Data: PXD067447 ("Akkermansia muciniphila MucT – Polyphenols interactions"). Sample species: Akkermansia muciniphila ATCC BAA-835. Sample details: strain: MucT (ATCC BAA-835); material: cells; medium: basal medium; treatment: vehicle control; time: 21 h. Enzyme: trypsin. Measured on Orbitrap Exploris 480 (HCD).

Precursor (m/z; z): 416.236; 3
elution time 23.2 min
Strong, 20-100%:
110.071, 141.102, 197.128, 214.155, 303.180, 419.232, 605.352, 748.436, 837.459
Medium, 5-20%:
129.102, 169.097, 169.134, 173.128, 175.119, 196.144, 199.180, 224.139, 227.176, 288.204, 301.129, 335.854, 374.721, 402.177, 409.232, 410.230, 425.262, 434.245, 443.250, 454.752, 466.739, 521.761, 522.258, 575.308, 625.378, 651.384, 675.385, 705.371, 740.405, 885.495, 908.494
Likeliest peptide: QLPAPDSIHIR [99%]
Modified residues: none; Elemental formula: C55H91N17O16; Monoisotopic mass: 1245.6830 Da; Matched intensity: 36%; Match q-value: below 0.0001; Species: Akkermansia muciniphila; Observed mass: 1245.686 Da; Residues the ladder does not order: Q1-L2, S7-I8
Fragment annotation:
ion	m/z
y1	175.12
y2	288.20
y3	425.26
y5	625.38
y6	740.41
y7	837.46
y7²⁺	419.23
y8	908.49
y8²⁺	454.75
y9³⁺	335.85
b2-H2O	224.14
a2	214.16
prec-H2O³⁺	410.23
immonium H	110.07